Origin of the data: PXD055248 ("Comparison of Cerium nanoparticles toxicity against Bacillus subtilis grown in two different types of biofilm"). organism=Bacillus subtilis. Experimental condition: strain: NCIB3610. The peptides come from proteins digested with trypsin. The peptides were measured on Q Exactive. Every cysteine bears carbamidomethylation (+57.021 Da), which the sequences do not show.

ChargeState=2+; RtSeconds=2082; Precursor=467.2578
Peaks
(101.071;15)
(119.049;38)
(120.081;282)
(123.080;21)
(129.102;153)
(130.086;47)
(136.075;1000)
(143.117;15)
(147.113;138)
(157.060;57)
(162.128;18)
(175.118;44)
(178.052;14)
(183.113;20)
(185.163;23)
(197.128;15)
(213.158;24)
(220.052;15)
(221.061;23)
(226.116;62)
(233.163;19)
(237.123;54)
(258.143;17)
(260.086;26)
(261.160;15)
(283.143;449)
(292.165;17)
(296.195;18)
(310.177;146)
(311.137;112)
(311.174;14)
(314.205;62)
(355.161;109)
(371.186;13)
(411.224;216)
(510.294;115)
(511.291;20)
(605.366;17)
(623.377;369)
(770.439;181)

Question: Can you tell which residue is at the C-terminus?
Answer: That is lysine (K).

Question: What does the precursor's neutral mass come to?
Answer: M = (m/z − 1.00728) × 2 = 932.501 Da.

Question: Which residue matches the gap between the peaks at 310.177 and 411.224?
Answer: The peaks are 101.047 apart, matching threonine (T) with residue mass 101.048.

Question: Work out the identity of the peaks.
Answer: 147.113 y1 +K | 310.177 y2 +Y | 411.224 y3 +T | 510.294 y4 +V | 623.377 y5 +L | 770.439 y6 +F | 311.137 b2 +YF | 129.102 y1-H2O | 130.086 y1-NH3 | 292.165 y2-H2O | 605.366 y5-H2O | 283.143 a2 | 185.163 internal-LV-CO | 213.158 internal-LV | 233.163 internal-FL-CO | 261.160 internal-FL | 296.195 internal-LVT-H2O | 314.205 internal-LVT | 120.081 F immonium | 136.075 Y immonium

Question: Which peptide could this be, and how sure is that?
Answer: YFLVTYK
Confidence: 0.99

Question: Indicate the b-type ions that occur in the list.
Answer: b2.

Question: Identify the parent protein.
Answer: Tyrosine--tRNA ligase 1 (tyrS1, P22326), residues 416 to 422.

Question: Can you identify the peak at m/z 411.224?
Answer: The signal at m/z 411.224 corresponds to y3, namely the last 3 residues (TYK), charge 1+.